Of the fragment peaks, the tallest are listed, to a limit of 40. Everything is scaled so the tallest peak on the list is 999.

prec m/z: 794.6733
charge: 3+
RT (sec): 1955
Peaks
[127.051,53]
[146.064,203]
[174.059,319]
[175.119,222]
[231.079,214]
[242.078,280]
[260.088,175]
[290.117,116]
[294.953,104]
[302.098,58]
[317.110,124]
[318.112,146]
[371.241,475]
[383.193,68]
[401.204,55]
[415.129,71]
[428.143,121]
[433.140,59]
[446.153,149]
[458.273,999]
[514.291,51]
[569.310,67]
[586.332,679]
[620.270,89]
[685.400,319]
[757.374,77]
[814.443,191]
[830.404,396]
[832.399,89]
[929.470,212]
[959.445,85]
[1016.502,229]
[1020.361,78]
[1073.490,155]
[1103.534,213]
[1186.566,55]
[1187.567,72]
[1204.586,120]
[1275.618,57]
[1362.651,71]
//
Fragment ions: y1 +R at 175.119 | y3 +PV at 371.241 | y4 +S at 458.273 | y5 +Q at 586.332 | y6 +V at 685.400 | y7 +E at 814.443 | y8 +D at 929.470 | y9 +S at 1016.502 | y10 +S at 1103.534 | y11 +T at 1204.586 | y12 +A at 1275.618 | y13 +S at 1362.651 | b1 +(ac)-M at 174.059 | b2 +G at 231.079 | b3 +S at 318.112 | b4 +D at 433.140 | b10 at 1020.361 | y5-NH3 at 569.310 | y11-H2O at 1186.566 | y11-NH3 at 1187.567 | b4-H2O at 415.129 | a1 at 146.064 | a3 at 290.117 | internal-GSD-H2O at 242.078 | internal-GSD at 260.088 | internal-DGE at 302.098 | internal-GSDG at 317.110
Putative peptide: (ac)-MGSDGESDQASATSSDEVQSPVR
Confidence in the match: 99%
Other contenders: none
Mods: acetylation on the N-terminus
Chemical formula: C92H148N28O44S
Bonds covered: 16 of 22
Protein: Cyclin-dependent kinase 16 (CDK16, Q00536)
Residues: 76-98
Protein's organism: Homo sapiens
Stretches of unproven order: G5-A10, P21-V22

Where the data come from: This one is from Homo sapiens. The proteins had been digested by trypsin. Dissociation method: HCD.